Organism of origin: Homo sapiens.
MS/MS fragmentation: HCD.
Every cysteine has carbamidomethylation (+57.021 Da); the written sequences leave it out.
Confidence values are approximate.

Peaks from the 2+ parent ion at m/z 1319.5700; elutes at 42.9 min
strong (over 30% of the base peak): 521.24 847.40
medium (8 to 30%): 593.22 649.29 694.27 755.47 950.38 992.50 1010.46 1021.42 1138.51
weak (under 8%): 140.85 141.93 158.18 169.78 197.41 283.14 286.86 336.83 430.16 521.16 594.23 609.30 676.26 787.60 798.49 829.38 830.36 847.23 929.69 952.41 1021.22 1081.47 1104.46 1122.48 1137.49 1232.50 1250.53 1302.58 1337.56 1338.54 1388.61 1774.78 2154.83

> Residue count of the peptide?
Length: 24 residues.

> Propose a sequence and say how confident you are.
[Acetyl]-ASNDYTQQATQSYGAYPTQPGQGY
How sure: 0.99
Close rivals: none found

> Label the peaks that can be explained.
mz,ion
283.14,internal-QPG
430.16,b4+
521.24,y5+
593.22,b5+
609.30,internal-PTQPGQ
649.29,y6+
676.26,b6-H2O+
694.27,b6+
829.38,y8-H2O+
830.36,y8-NH3+
847.40,y8+
950.38,b8+
1010.46,y9+
1021.42,b9+
1104.46,b10-H2O+
1122.48,b10+
1138.51,y11+
1250.53,b11+
1337.56,b12+
1388.61,y13+

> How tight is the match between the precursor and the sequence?
Error in ppm: 0.0 (calculated m/z 1319.5701).